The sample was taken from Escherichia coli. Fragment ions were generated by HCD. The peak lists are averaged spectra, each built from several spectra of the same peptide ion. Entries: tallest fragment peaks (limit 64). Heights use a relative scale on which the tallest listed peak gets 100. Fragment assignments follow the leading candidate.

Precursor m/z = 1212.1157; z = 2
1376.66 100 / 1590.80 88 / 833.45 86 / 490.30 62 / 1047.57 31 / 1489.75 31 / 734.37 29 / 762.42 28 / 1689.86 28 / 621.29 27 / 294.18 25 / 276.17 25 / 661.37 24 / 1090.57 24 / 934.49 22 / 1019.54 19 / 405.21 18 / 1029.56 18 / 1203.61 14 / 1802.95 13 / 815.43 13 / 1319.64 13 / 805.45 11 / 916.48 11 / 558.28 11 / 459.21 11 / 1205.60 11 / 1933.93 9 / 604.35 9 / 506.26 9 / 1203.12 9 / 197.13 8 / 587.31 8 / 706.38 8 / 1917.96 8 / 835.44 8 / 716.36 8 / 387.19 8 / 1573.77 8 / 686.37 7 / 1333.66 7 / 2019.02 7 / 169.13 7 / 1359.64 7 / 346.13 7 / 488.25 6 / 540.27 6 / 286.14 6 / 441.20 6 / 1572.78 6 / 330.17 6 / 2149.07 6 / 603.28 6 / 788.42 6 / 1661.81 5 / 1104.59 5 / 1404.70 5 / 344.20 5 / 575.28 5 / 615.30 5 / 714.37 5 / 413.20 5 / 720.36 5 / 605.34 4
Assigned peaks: 169.13 [internal-PV-CO] | 197.13 [internal-PV] | 276.17 [b2] | 294.18 [y2] | 330.17 [internal-TDL] | 344.20 [internal-PVF] | 346.13 [internal-ETD] | 405.21 [b3] | 459.21 [internal-ETDL] | 488.25 [b4-H2O] | 490.30 [y4] | 506.26 [b4] | 603.28 [b5-H2O] | 604.35 [y5] | 621.29 [b5] | 661.37 [y6] | 706.38 [a6] | 716.36 [b6-H2O] | 734.37 [b6] | 762.42 [y7] | 805.45 [a7] | 815.43 [b7-H2O] | 833.45 [b7] | 916.48 [b8-H2O] | 934.49 [b8] | 1019.54 [y9] | 1029.56 [b9-H2O] | 1047.57 [b9] | 1090.57 [y10] | 1104.59 [b10] | 1203.12 [prec-H2O^2] | 1203.61 [prec-NH3^2] | 1205.60 [y11] | 1319.64 [y12] | 1333.66 [b12] | 1359.64 [y13-NH3] | 1376.66 [y13] | 1404.70 [b13] | 1489.75 [y14] | 1572.78 [b14-H2O] | 1573.77 [b14-H2O iso1] | 1590.80 [b14] | 1661.81 [b15] | 1689.86 [y16] | 1802.95 [y17] | 1917.96 [y18] | 1933.93 [b18] | 2019.02 [y19]
First choice: FKETDLVTIGNDAWATGNPVFK 0.99
Modified residues: none
Formula: C111H167N27O34
Calculated monoisotopic mass: 2422.2169 Da
Matched intensity: 90%
Cleavages seen: 18 of 21
Organism: Escherichia coli
Order taken from the database: F1-K2, P19-V20, F21-K22